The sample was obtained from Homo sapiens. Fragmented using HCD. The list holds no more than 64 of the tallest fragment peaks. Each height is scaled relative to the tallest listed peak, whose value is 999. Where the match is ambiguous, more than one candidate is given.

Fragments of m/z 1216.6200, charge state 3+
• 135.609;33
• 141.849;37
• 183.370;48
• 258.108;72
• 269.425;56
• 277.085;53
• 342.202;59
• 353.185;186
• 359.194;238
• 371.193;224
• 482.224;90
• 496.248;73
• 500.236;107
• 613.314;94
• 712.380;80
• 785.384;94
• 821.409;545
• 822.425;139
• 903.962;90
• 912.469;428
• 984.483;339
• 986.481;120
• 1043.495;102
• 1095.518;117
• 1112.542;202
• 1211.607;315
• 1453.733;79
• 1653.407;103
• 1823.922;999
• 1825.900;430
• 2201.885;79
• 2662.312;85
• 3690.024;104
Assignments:
359.194 → y3 +PDK
496.248 → y4 +H
821.409 → y7 +PVE
984.483 → y8 +Y
1112.542 → y9 +Q
1211.607 → y10 +V
1453.733 → y12 +EL
1823.922 → b16
912.469 → b16++
1095.518 → y9-NH3
903.962 → b16-NH3++
258.108 → internal QE
342.202 → internal ELV
353.185 → internal ELQ-H2O
371.193 → internal ELQ
500.236 → internal ELQE
First choice: PQVTWEDIGGLEDVKRELQELVQYPVEHPDK with an M+1 precursor (prob. 90%)
Modified residues: none; Molecular formula: C163H252N42O53; Explained intensity: 70%; Protein: Transitional endoplasmic reticulum ATPase (VCP, P55072); Measured neutral mass: 3646.838 Da (M+1 peak); Residues the ladder does not order: P1-R16, E17-Q19, E20-L21, P25-E27, P29-K31